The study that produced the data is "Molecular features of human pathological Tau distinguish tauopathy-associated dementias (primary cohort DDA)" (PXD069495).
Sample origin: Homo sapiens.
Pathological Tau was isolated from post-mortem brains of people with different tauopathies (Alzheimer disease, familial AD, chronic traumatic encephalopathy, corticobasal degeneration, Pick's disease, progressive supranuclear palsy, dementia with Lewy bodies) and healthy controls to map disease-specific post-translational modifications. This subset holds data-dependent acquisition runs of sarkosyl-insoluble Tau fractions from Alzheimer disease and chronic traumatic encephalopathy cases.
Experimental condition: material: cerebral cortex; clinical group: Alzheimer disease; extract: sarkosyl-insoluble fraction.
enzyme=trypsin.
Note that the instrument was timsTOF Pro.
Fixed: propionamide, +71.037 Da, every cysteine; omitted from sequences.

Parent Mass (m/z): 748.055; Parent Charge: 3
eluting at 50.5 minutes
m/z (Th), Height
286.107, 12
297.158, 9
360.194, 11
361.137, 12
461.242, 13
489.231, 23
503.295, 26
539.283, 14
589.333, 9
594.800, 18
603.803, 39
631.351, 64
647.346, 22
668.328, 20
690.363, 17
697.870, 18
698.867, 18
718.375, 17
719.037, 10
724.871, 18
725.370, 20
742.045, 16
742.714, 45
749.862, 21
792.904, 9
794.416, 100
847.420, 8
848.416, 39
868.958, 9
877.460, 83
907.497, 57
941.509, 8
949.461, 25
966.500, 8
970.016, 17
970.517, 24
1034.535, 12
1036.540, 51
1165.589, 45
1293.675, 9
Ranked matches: {"SSEGKPYVTKEELYQNLTR": 0.99}
PTMs: none; Chemical formula: C98H156N26O34; Theoretical neutral mass: 2241.1277 Da; Protein's organism: Homo sapiens; Termini: one end was not made by the enzyme; Stretches of unproven order: S2-E3, P6-V8, N16-R19
Fragment ions: y6 = 794.416, y14++ = 877.460, y5 = 631.351, y7 = 907.497, y8 = 1036.540, y9 = 1165.589, b8 = 848.416, b11++ = 603.803, y4 = 503.295, b9 = 949.461, y16++ isotope = 970.517, b5 = 489.231, y10++ = 647.346, b12++ = 668.328, b13++ isotope = 725.370, b13++ = 724.871, b11-H2O++ = 594.800, y11++ = 697.870, y16++ = 970.016, int PYVTKE = 718.375, prec-H2O+++ = 742.045, b10++ = 539.283, int PYVT = 461.242, b3-H2O = 286.107, b4 = 361.137, int PYV = 360.194, y18+++ = 719.037, int PYVTK = 589.333, y14-NH3++ = 868.958, y10 = 1293.675, y15++ = 941.509